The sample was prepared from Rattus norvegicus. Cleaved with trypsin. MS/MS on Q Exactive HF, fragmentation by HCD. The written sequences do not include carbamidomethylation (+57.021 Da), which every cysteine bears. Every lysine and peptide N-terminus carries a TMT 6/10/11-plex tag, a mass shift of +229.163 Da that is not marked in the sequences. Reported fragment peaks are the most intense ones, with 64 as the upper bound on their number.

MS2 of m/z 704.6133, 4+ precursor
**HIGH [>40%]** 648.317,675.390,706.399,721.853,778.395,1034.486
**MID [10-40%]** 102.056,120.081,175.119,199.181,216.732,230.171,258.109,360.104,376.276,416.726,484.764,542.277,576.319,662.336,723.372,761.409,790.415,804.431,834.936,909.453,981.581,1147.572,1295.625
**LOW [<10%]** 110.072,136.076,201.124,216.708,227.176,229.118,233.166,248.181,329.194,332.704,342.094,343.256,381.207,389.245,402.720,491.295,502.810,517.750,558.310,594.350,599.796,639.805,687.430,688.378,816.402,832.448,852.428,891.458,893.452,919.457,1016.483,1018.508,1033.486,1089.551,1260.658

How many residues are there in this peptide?
20 residues long.

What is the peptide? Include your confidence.
TSGTVEDDLIIFPDDCEFKR (99%)

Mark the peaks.
1034.486: b8, 778.395: y10(2+), 648.317: y8(2+), 721.853: y9(2+), 675.390: b5, 1147.572: b9, 576.319: b4, 834.936: y11(2+), 542.277: y6(2+), 120.081: immonium F, 484.764: y5(2+), 230.171: whole tag, 360.104: internal EDD, 1295.625: y8, 175.119: y1, 102.056: immonium E, 804.431: b6, 199.181: internal LI-CO, 919.457: b7, 558.310: b4-H2O, 227.176: internal LI, 342.094: internal EDD-H2O, 1260.658: b10, 891.458: a7, 229.118: internal VE, 599.796: y7(2+), 201.124: internal TV, 1016.483: b8-H2O, 639.805: y8-NH3(2+)

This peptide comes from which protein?
Proteasomal ubiquitin receptor ADRM1 (Adrm1, Q9JMB5), residues 65 to 84.

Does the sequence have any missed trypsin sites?
1 missed, following K19.

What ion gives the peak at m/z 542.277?
Peak m/z 542.277 -> y6(2+): the last 6 residues (DCEFKR), charge 2+.